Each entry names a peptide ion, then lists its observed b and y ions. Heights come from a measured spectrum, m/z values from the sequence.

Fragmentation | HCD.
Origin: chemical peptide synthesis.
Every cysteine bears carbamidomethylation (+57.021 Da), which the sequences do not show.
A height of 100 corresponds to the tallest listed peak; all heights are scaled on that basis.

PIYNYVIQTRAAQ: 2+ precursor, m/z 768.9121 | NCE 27
147.076, 18.64 y1; 211.144, 100.00 b2;
218.114, 7.89 y2; 289.151, 3.78 y3;
374.207, 40.38 b3; 394.225, 0.31 y7^2;
445.252, 17.77 y4; 488.250, 39.26 b4;
525.291, 0.80 y9^2; 546.299, 35.08 y5;
624.840, 9.24 b10^2; 651.314, 38.72 b5;
660.359, 15.00 b11^2; 663.844, 5.44 y11^2;
674.358, 58.35 y6; 695.878, 27.98 b12^2;
720.386, 1.05 y12^2; 750.382, 28.52 b6;
787.442, 97.51 y7; 863.466, 9.62 b7;
886.510, 77.05 y8; 991.525, 3.59 b8;
1049.574, 32.89 y9; 1092.572, 1.77 b9;
1163.617, 40.65 y10; 1248.674, 2.94 b10;
1319.711, 2.85 b11; 1326.680, 81.05 y11;
1390.748, 7.31 b12; 1439.764, 7.03 y12

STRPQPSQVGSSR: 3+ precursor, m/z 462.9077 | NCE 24
175.119, 1.49 y1; 189.087, 2.58 b2;
203.606, 0.36 y4^2; 253.140, 6.46 y5^2;
262.151, 1.84 y2; 285.653, 12.40 b5^2;
317.169, 1.96 y6^2; 334.180, 9.41 b6^2;
345.188, 8.00 b3; 349.183, 7.04 y3;
360.685, 0.33 y7^2; 377.696, 22.38 b7^2;
406.204, 100.00 y4; 409.212, 20.41 y8^2;
441.725, 20.19 b8^2; 473.241, 0.92 y9^2;
491.259, 14.37 b9^2; 505.273, 71.09 y5;
519.770, 1.29 b10^2; 521.767, 2.15 y10^2;
570.299, 70.65 b5; 599.818, 5.62 y11^2;
633.331, 45.34 y6; 650.342, 2.15 y12^2;
667.352, 0.25 b6; 720.363, 9.48 y7;
754.384, 12.34 b7; 817.416, 8.54 y8;
882.443, 26.37 b8

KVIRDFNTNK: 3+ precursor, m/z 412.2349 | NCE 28
147.113, 12.82 y1; 228.171, 0.92 b2;
261.156, 6.73 y2; 306.695, 1.24 b5^2;
362.203, 3.78 y3; 437.251, 3.90 b7^2;
447.725, 1.84 y7^2; 476.246, 2.48 y4;
487.775, 3.71 b8^2; 504.267, 48.97 y8^2;
544.796, 6.38 b9^2; 553.801, 100.00 y9^2;
612.383, 0.90 b5; 623.315, 3.03 y5;
738.342, 1.23 y6; 759.451, 1.31 b6;
873.494, 2.42 b7; 974.542, 0.85 b8

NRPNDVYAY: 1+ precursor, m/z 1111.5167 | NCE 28
271.151, 27.32 b2; 597.274, 100.00 b5;
696.342, 18.85 b6; 841.373, 22.68 y7;
859.406, 10.25 b7; 930.443, 27.39 b8

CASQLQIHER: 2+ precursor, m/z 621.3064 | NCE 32
175.119, 30.05 y1; 232.075, 72.46 b2;
304.162, 25.56 y2; 319.107, 34.16 b3;
398.227, 4.10 y6^2; 441.220, 65.58 y3;
447.166, 16.61 b4; 462.257, 2.92 y7^2;
505.773, 18.85 y8^2; 541.291, 10.38 y9^2;
554.305, 50.00 y4; 560.250, 11.96 b5;
682.363, 72.66 y5; 688.308, 5.68 b6;
795.447, 72.46 y6; 801.392, 1.86 b7;
923.506, 34.89 y7; 938.451, 5.54 b8;
1010.538, 100.00 y8; 1067.494, 4.06 b9;
1081.575, 11.72 y9

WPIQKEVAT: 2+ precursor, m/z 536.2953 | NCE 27
120.066, 40.67 y1; 191.103, 35.77 y2;
284.139, 20.40 b2; 290.171, 2.49 y3;
391.713, 2.20 b6^2; 394.729, 6.73 y7^2;
397.223, 11.96 b3; 441.248, 14.47 b7^2;
443.256, 100.00 y8^2; 476.766, 38.11 b8^2;
525.282, 8.49 b4; 547.309, 15.95 y5;
653.377, 5.36 b5; 675.367, 37.57 y6;
782.420, 10.68 b6; 788.451, 40.26 y7;
881.488, 28.56 b7; 885.504, 94.68 y8;
952.525, 21.02 b8

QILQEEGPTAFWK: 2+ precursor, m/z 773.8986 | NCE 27
147.113, 34.33 y1; 242.150, 85.60 b2;
333.192, 29.96 y2; 355.234, 33.03 b3;
480.261, 26.78 y3; 483.293, 12.88 b4;
551.298, 17.88 y4; 652.345, 8.67 y5;
741.378, 23.79 b6; 749.398, 22.99 y6;
806.420, 76.12 y7; 935.462, 56.93 y8;
1064.505, 84.23 y9; 1192.563, 47.19 y10;
1305.647, 100.00 y11

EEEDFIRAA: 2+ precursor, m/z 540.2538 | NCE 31
259.092, 22.68 b2; 317.193, 82.37 y3;
430.277, 70.02 y4; 577.346, 72.75 y5;
692.373, 79.59 y6; 821.415, 100.00 y7

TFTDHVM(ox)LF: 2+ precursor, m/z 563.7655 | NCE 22
166.086, 53.42 y1; 249.123, 44.85 b2;
279.170, 45.04 y2; 350.171, 2.71 b3;
424.684, 32.79 b7^2; 426.206, 7.90 y3;
439.707, 1.34 y7^2; 481.226, 43.38 b8^2;
513.242, 4.79 y8^2; 525.274, 2.21 y4;
602.257, 3.56 b5; 662.333, 3.16 y5;
701.325, 11.52 b6; 777.360, 6.76 y6;
848.361, 68.51 b7; 878.408, 100.00 y7;
961.445, 59.23 b8; 1025.476, 4.43 y8

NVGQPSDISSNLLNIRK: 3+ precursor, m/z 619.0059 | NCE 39
147.113, 4.19 y1; 214.119, 84.33 b2;
271.140, 14.78 b3; 303.214, 13.68 y2;
322.216, 0.99 y5^2; 378.758, 0.69 y6^2;
399.199, 4.04 b4; 416.298, 11.52 y3;
435.780, 0.86 y7^2; 479.296, 2.30 y8^2;
522.812, 6.21 y9^2; 530.341, 34.55 y4;
579.354, 5.40 y10^2; 636.867, 3.88 y11^2;
643.425, 40.55 y5; 680.383, 7.80 y12^2;
698.310, 1.50 b7; 728.910, 33.25 y13^2;
756.509, 19.59 y6; 821.450, 0.61 y15^2;
870.552, 19.38 y7; 957.584, 39.58 y8;
1044.616, 100.00 y9; 1157.700, 26.29 y10;
1272.727, 20.17 y11; 1359.759, 23.25 y12;
1456.812, 25.44 y13

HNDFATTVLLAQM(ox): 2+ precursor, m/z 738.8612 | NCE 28
166.053, 100.00 y1; 252.109, 5.22 b2;
294.112, 72.75 y2; 365.149, 72.85 y3;
367.136, 4.01 b3; 394.172, 3.44 b7^2;
443.706, 30.00 b8^2; 478.233, 33.06 y4;
500.248, 49.19 b9^2; 514.204, 7.24 b4;
556.790, 25.12 b10^2; 585.242, 16.98 b5;
591.317, 22.51 y5; 592.309, 9.69 b11^2;
686.289, 10.55 b6; 690.385, 3.82 y6;
787.337, 14.90 b7; 886.405, 57.32 b8;
999.489, 84.38 b9; 1112.573, 64.84 b10;
1183.611, 54.64 b11; 1311.669, 15.43 b12

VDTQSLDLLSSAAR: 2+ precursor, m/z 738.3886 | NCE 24
175.119, 9.00 y1; 215.103, 24.63 b2;
246.156, 12.44 y2; 316.150, 16.89 b3;
317.193, 12.61 y3; 404.225, 32.37 y4;
444.209, 18.90 b4; 491.257, 96.88 y5;
516.788, 0.43 y10^2; 531.241, 17.54 b5;
580.817, 13.73 y11^2; 604.341, 65.04 y6;
631.341, 42.46 y12^2; 644.325, 13.21 b6;
688.854, 2.68 y13^2; 717.425, 40.62 y7;
759.352, 14.15 b7; 832.452, 100.00 y8;
872.436, 10.14 b8; 945.536, 48.12 y9;
985.520, 9.65 b9; 1032.568, 93.26 y10;
1072.552, 2.62 b10; 1160.627, 13.21 y11;
1230.621, 0.40 b12; 1261.675, 7.05 y12;
1301.658, 0.55 b13; 1376.702, 3.90 y13

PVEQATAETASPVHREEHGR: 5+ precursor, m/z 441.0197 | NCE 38
175.119, 44.24 y1; 197.128, 43.24 b2;
232.140, 12.39 y2; 326.171, 49.46 b3;
369.199, 26.88 y3; 372.860, 33.62 y9^3;
392.196, 13.70 y6^2; 401.871, 9.22 y10^3;
454.230, 51.12 b4; 460.726, 61.91 y7^2;
498.242, 12.29 y4; 502.247, 9.06 y13^3;
510.260, 34.62 y8^2; 525.267, 20.35 b5;
558.786, 100.00 y9^2; 602.302, 55.47 y10^2;
627.284, 19.91 y5; 637.821, 48.17 y11^2;
688.345, 40.75 y12^2; 752.866, 11.83 y13^2